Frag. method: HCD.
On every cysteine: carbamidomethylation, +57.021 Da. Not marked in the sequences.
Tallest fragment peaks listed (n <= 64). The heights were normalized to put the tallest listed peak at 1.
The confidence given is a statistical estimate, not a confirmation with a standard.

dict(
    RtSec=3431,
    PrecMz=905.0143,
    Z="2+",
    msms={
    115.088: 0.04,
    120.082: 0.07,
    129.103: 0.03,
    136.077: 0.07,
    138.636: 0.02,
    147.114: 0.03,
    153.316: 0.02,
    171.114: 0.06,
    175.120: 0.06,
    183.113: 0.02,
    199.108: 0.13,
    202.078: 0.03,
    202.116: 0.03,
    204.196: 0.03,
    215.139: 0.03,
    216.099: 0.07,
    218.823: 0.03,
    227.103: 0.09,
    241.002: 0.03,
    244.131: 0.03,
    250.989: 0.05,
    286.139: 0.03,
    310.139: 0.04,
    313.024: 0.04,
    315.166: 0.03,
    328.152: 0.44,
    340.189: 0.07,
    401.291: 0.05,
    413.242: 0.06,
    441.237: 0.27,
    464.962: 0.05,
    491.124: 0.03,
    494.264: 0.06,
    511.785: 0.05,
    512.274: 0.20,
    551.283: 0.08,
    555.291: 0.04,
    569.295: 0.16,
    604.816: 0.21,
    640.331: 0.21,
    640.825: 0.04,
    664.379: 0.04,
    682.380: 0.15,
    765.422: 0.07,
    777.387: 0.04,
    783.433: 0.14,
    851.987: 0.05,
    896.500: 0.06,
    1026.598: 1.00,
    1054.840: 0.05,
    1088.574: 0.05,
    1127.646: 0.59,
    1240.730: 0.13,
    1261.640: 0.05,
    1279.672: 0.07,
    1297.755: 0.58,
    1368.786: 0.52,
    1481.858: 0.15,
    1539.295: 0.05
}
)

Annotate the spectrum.
175.120 y1+
401.291 y3+
1026.598 y9+
1127.646 y10+
1240.730 y11+
1297.755 y12+
1368.786 y13+
199.108 b2+
328.152 b3+
441.237 b4+
512.274 b5+
569.295 b6+
682.380 b7+
783.433 b8+
310.139 b3-H2O+
494.264 b5-H2O+
551.283 b6-H2O+
765.422 b8-H2O+
171.114 a2+
413.242 a4+
896.500 precursor-NH3++
215.139 LT internal
216.099 SQ internal
227.103 PE internal
286.139 TPS internal
340.189 PEI internal

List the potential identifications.
TPEIAGLTPSQALEIIR
Chance of being right: 99%

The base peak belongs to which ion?
The ion y9+ gives the peak at m/z 1026.598; it corresponds to the last 9 residues (PSQALEIIR), charge 1+.

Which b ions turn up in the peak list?
b2, b3, b4, b5, b6, b7 and b8.

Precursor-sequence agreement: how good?
The theoretical value, m/z 905.0095, yields a relative error of +5.3 ppm.